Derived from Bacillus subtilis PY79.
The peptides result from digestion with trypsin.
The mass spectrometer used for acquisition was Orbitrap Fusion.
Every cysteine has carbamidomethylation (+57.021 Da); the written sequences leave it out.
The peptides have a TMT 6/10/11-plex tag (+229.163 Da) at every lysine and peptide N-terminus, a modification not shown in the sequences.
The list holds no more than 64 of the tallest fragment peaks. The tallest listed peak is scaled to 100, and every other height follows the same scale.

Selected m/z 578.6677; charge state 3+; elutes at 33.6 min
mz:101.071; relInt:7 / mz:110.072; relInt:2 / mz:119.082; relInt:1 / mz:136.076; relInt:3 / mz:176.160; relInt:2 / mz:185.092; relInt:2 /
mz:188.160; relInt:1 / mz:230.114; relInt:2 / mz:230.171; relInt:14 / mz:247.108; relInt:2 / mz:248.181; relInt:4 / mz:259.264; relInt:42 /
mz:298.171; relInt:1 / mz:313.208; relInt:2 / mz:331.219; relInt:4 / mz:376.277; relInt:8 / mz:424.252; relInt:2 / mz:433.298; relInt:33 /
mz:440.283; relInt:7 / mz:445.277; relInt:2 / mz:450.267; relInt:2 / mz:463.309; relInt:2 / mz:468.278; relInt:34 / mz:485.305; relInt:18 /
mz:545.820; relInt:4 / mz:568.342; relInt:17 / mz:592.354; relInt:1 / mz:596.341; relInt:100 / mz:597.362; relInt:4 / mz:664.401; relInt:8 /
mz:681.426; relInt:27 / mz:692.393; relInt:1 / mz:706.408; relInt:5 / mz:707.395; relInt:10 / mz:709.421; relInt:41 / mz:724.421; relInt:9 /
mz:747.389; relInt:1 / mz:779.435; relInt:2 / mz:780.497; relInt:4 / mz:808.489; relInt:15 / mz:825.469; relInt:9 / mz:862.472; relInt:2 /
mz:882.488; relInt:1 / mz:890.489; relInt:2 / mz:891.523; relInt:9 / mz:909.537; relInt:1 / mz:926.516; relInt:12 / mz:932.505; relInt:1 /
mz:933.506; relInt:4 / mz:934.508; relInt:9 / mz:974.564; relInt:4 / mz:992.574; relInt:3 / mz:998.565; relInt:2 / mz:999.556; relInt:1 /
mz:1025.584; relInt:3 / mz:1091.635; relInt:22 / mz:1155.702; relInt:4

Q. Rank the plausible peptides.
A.
- THQIVTTQYGK: 99%

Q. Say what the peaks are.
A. 101.071 is Imm-Q; 110.072 is Imm-H; 136.076 is Imm-Y; 230.114 is internal-TQ; 230.171 is intact tag; 331.219 is b1; 376.277 is y1; 433.298 is y2; 440.283 is a2; 450.267 is b2-H2O; 468.278 is b2; 568.342 is a3; 596.341 is b3; 681.426 is a4; 692.393 is b4-NH3; 706.408 is y4-H2O; 707.395 is y4-NH3; 709.421 is b4; 724.421 is y4; 780.497 is a5; 808.489 is b5; 825.469 is y5; 891.523 is b6-H2O; 909.537 is b6; 926.516 is y6; 992.574 is b7-H2O; 1025.584 is y7

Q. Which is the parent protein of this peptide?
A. Para-nitrobenzyl esterase (pnbA, P37967), residues 2 to 12.